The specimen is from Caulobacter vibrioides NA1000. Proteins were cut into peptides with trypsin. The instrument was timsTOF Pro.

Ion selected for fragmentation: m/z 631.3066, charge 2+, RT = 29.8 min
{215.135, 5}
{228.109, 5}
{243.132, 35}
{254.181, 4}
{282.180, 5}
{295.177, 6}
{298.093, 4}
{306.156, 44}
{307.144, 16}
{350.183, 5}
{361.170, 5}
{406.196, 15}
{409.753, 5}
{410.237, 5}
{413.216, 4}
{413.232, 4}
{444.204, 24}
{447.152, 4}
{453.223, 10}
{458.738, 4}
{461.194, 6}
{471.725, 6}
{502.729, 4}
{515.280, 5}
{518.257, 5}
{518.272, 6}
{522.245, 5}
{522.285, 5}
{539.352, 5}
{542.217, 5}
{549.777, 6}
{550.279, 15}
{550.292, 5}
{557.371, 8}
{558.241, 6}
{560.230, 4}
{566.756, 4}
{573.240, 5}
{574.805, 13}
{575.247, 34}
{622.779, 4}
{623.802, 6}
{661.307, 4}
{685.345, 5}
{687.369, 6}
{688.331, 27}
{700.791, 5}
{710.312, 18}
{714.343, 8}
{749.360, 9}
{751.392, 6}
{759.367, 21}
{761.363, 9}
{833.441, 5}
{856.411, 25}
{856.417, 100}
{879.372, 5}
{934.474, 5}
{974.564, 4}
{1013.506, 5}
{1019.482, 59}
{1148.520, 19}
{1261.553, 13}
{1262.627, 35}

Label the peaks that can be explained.
| m/z | ion |
|---|---|
| 856.417 | y7 |
| 1019.482 | y8 |
| 243.132 | b2 |
| 575.247 | y4 |
| 688.331 | y5 |
| 444.204 | y3 |
| 759.367 | y6 |
| 1148.520 | y9 |
| 710.312 | internal PALMHC(cam) |
| 307.144 | y2 |
| 550.279 | internal PALMH |
| 406.196 | b3 |
| 687.369 | b6 |
| 215.135 | a2 |
| 282.180 | internal PAL |

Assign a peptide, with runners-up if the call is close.
IEYPALMHC(cam)K [99%]

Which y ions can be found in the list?
y2, y3, y4, y5, y6, y7, y8 and y9.